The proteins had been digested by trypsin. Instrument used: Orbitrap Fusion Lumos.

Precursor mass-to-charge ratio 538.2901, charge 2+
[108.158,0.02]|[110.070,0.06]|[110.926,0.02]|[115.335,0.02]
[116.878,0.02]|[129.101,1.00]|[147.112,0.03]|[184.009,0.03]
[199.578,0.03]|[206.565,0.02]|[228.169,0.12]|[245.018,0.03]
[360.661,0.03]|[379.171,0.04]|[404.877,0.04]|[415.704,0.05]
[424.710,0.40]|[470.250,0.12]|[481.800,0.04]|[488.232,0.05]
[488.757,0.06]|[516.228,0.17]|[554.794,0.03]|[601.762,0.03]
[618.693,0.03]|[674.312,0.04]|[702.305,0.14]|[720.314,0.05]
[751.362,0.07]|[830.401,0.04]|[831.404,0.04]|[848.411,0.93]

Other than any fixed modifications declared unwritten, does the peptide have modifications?
No, none to report.

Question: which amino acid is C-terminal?
K (lysine).

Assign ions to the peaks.
110.07 -> H immonium, 129.10 -> y_1-H2O, 147.11 -> y_1, 228.17 -> b_2, 379.17 -> int. PGSH, 415.70 -> y_7-H2O²⁺, 424.71 -> y_7²⁺, 470.25 -> y_3, 488.76 -> y_8²⁺, 516.23 -> int. PGSHH, 702.31 -> int. PGSHHW, 751.36 -> y_6, 830.40 -> y_7-H2O, 831.40 -> y_7-H2O iso1, 848.41 -> y_7

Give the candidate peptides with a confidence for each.
VKPGSHHWK (99%)

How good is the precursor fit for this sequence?
Compared with the calculated m/z (538.2934), the error amounts to -6.2 ppm.

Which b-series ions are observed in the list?
b2.